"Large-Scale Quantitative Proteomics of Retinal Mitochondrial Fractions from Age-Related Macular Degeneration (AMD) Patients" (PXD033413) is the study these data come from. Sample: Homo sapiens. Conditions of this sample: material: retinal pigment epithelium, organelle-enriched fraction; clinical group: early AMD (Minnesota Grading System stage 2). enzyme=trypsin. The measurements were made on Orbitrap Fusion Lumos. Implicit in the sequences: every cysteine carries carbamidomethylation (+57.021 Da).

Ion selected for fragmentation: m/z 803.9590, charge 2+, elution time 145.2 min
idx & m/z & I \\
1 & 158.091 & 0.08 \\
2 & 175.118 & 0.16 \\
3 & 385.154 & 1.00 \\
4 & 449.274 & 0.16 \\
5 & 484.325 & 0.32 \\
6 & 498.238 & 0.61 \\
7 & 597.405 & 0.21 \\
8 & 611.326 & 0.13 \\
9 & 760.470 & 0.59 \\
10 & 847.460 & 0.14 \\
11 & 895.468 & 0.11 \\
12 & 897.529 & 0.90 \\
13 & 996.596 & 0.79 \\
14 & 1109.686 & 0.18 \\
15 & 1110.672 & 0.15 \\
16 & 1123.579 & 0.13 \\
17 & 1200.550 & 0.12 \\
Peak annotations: b3 = 385.154 | y7 = 897.529 | y8 = 996.596 | b4 = 498.238 | y6 = 760.470 | y4 = 484.325 | y5 = 597.405 | y9 = 1109.686 | y7²⁺ = 449.274 | y1 = 175.118 | b7 = 847.460 | b9 = 1123.579 | b5 = 611.326 | y1-NH3 = 158.091
Proposed sequence: CLQ[-17.0265]LIVHYIPVIR (more likely than not, 75%)